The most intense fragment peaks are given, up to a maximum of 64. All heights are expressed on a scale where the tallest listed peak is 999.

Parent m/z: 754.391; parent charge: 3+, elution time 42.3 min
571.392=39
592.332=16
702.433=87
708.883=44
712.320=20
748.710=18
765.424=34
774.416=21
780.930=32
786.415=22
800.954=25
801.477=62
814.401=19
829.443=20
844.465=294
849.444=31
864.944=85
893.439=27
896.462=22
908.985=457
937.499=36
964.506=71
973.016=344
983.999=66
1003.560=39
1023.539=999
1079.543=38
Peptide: SQTQESAIRGAESDVMGLLLR [99%]
PTMs: none
Molecular formula: C93H161N29O34S
Calculated monoisotopic mass: 2260.1481 Da
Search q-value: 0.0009
Neutral mass: 2260.151 Da
Termini: one end was not made by the enzyme
Residues the ladder does not order: S1-Q2, R9-E12, S13-V15, G17-R21
Interpreted peaks:
571.392	y5
702.433	y6
708.883	y13++
748.710	p-NH3+++
765.424	y14++
800.954	y15++
844.465	y16++
908.985	y17++
964.506	y18-NH3++
973.016	y18++
1003.560	y9
1023.539	y19++

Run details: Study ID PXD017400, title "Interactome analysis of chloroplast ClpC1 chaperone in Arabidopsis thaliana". The sample is from Arabidopsis thaliana. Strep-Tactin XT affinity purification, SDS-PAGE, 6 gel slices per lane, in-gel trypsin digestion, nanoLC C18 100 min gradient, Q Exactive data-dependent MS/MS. The sample: material: rosette leaf, StrepTactin affinity eluate. Digestion protease: trypsin. Acquisition was done on Q Exactive.